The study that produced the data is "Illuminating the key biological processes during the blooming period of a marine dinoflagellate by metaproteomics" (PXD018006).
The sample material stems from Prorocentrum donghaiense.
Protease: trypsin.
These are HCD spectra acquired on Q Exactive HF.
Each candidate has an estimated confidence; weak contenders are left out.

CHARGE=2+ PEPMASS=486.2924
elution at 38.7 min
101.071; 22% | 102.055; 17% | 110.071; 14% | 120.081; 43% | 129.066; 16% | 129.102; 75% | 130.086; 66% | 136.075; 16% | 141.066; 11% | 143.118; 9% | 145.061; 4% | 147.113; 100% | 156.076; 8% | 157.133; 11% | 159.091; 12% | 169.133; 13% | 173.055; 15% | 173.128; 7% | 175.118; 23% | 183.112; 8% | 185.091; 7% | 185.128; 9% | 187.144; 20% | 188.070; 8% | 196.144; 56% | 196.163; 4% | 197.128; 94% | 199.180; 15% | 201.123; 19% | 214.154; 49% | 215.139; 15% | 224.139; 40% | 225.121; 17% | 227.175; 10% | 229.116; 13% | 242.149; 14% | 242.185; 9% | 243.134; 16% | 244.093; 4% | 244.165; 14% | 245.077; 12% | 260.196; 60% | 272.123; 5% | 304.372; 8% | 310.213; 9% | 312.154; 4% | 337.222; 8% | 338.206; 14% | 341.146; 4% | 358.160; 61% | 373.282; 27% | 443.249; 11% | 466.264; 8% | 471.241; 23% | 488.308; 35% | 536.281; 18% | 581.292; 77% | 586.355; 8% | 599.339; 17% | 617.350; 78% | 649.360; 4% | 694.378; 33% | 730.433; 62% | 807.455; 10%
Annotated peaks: y1 = 147.113, y2 = 260.196, y3 = 373.282, y4 = 488.308, y5 = 617.350, y6 = 730.433, b2 = 242.149, y1-H2O = 129.102, y1-NH3 = 130.086, y2-H2O = 242.185, y5-H2O = 599.339, b2-H2O = 224.139, b2-NH3 = 225.121, b3-H2O = 337.222, b3-NH3 = 338.206, b4-H2O = 466.264, b5-H2O = 581.292, b6-H2O = 694.378, b7-H2O = 807.455, a1 = 101.071, a2 = 214.154, LI-CO internal = 199.180, DI-CO internal = 201.123, IE-CO internal = 215.139, LI internal = 227.175, DI internal = 229.116, IE internal = 243.134, ED internal = 245.077, IED internal = 358.160, LIED internal = 471.241, imm. E = 102.055
Peptide call: QLIEDILK (confidence 99%)
Mods: none | Chemical formula: C44H78N10O14 | Calculated monoisotopic mass: 970.5699 Da | Precursor mass error: +0.4 ppm | Explained intensity: 67% | Cleavages seen: 6 of 7 | Source protein: RRM domain-containing protein (PCOR1329_LOCUS389, A0ABN9PBC6) | Residues: 77-84 | Observed mass: 970.570 Da